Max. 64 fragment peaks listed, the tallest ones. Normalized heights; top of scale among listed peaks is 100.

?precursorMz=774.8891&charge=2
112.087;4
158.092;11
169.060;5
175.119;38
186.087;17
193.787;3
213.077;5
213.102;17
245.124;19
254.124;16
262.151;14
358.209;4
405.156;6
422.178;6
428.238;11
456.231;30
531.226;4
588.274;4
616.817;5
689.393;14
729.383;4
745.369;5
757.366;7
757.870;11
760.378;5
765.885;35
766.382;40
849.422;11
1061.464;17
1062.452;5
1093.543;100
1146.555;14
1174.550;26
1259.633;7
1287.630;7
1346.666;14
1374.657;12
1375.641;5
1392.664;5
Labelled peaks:
ion	m/z
y1	175.119
y2	262.151
y7	689.393
y8	849.422
y10	1093.543
b2	186.087
b4	456.231
b10	1061.464
b11	1174.550
b12	1287.630
b13	1374.657
y2-NH3	245.124
y3-NH3	358.209
y11-NH3 2+	616.817
y12-NH3	1346.666
b2-NH3	169.060
b7-NH3 2+	422.178
a2	158.092
a4	428.238
a12	1259.633
precursor-H2O 2+	765.885
precursor-NH3 2+	766.382
internal PFC(cam)	405.156
imm R-NH3	112.087
Peptide matches:
1) GQNRPFC(cam)GGSLISR, 99%
Chemical formula: C64H105N23O20S; Calculated mass: 1547.7627 Da; Error: +0.6 ppm; Matched intensity: 80%; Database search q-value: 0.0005; Taxon: Dreissena polymorpha; Observed mass: 1547.764 Da; Residues the ladder does not order: G1-Q2, N3-R4, P5-F6, G8-S10

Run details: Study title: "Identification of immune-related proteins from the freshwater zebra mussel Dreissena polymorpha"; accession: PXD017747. Origin (species): Dreissena polymorpha. The peptides result from digestion with trypsin. Instrument | Q Exactive HF.